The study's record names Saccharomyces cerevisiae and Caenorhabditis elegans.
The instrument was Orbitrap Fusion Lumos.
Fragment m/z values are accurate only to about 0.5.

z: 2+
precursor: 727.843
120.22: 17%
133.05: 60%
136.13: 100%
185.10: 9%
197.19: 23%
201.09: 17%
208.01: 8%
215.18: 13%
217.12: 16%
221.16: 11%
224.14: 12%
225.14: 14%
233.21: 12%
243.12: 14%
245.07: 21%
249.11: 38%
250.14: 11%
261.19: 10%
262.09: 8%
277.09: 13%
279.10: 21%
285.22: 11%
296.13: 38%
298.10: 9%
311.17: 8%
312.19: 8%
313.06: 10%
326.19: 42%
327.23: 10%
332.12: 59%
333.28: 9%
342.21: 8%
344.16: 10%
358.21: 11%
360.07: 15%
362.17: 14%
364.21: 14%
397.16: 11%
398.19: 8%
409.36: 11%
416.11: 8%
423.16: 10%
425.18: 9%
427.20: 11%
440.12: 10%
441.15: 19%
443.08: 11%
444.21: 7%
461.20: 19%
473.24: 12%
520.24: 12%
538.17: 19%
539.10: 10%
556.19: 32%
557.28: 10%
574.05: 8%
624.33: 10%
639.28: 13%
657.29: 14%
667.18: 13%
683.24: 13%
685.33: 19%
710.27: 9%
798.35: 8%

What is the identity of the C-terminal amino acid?
N, that is, asparagine.

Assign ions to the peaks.
120.22 -> immonium F; 133.05 -> y1; 136.13 -> immonium Y; 197.19 -> a2; 208.01 -> b2-NH3; 225.14 -> b2; 279.10 -> y2-NH3; 296.13 -> y2; 298.10 -> a3; 326.19 -> b3; 423.16 -> b4-H2O; 441.15 -> b4; 538.17 -> b5-H2O; 556.19 -> b5 or y4; 639.28 -> y5-H2O; 657.29 -> y5; 685.33 -> b6; 798.35 -> b7

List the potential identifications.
{"(-17.03)-QITDDELTFLYN": 0.95, "(-17.03)-QITDDELFTLYN": 0.05}